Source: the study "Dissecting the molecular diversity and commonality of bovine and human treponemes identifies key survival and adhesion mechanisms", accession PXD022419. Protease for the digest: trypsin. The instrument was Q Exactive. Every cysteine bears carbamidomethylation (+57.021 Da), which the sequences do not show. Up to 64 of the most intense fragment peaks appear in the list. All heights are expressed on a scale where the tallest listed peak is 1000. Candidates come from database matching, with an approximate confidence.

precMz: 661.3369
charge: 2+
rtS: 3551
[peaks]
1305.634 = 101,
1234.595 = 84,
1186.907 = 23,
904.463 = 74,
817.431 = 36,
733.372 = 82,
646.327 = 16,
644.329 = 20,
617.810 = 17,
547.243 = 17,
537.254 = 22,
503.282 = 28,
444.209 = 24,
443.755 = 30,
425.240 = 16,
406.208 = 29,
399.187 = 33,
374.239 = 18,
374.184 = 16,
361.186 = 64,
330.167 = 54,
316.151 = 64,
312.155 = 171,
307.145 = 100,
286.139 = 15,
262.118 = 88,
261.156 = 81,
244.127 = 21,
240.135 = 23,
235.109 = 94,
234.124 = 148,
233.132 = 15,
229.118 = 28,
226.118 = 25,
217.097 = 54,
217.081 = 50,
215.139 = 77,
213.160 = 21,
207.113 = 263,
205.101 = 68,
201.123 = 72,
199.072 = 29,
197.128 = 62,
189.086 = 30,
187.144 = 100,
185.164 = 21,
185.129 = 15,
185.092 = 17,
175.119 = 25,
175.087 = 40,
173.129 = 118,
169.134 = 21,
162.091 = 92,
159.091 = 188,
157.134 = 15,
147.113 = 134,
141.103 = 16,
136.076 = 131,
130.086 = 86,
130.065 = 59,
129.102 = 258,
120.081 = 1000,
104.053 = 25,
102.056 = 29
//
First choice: NFVLDPVMVCK
Confidence in the match: firm, 99%
Formula: C59H96N14O16S2; Mass error: +1.7 ppm; Bonds covered: 7 of 10; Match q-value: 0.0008; From protein: pyridoxal kinase (pdxK, A0A0B7GWD6); Precursor neutral mass: 1320.659 Da
Identified fragments: imm M at 104.053, imm F at 120.081, y1-H2O at 129.102, y1-NH3 at 130.086, y1 at 147.113, a2 at 234.124, b2 at 262.118, y2 at 307.145, internal DPV at 312.155, b3 at 361.186, y3 at 406.208, internal VLDP at 425.240, y4 at 537.254, y6 at 733.372